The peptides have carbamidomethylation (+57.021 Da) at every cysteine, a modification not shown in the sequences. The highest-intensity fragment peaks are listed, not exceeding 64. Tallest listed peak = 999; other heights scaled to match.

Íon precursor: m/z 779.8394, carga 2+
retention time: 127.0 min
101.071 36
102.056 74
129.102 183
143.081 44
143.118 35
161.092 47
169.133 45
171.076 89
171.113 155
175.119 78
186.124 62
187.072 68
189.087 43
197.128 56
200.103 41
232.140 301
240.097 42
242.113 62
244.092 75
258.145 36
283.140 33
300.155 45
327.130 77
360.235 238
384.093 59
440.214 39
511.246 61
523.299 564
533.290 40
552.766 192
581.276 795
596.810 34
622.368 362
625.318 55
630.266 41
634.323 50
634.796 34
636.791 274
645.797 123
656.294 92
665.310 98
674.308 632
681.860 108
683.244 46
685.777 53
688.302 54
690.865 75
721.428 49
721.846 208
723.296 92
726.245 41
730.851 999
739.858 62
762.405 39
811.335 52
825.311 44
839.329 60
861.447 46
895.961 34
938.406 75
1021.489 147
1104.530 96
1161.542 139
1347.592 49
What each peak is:
y1 +R	175.119
y2 +G	232.140
y3 +K	360.235
y4 +Y	523.299
y5 +V	622.368
y6 +V	721.428
y8 +Y[Phospho]G	1021.489
y8++	511.246
y10++ +GT[Phospho]	630.266
y12++ +GE	723.296
b2 +IG	171.113
b3 +E	300.155
y9-H3PO4	1104.530
y9-H3PO4++	552.766
y10-H3PO4	1161.542
y10-H3PO4++	581.276
y11-H3PO4++	645.797
y11-H2O++	685.777
y12-H3PO4++	674.308
b5-H3PO4	440.214
b6-H3PO4	683.244
b8-H3PO4	839.329
b9-H3PO4	938.406
a2	143.118
parent-H3PO4++	730.851
KG internal	186.124
GE internal	187.072
GEG internal	244.092
immonium E	102.056
Call: IGEGT[Phospho]Y[Phospho]GVVYKGR (0.99)
Modifications: phosphorylation on T5 and phosphorylation on Y6; Molecular formula: C63H101N17O25P2; Calculated monoisotopic mass: 1557.6630 Da; Precursor mass error: +0.8 ppm; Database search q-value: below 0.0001; Protein: Cyclin-dependent kinase 1 (CDK1, P06493); Location: 10-22; Species: Homo sapiens; Measured neutral mass: 1557.664 Da; Stretches of unproven order: G4-T5, Y6-G7

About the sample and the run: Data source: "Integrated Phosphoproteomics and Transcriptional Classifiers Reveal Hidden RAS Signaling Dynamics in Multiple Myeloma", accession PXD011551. The analysed material came from Homo sapiens. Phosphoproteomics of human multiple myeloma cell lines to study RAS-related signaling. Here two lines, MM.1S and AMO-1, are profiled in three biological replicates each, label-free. Sample details: health: multiple myeloma; strain: MM.1S; extract: phosphopeptide enrichment (Fe3+-IMAC). Proteolytic enzyme: trypsin. Measured on Q Exactive Plus (HCD).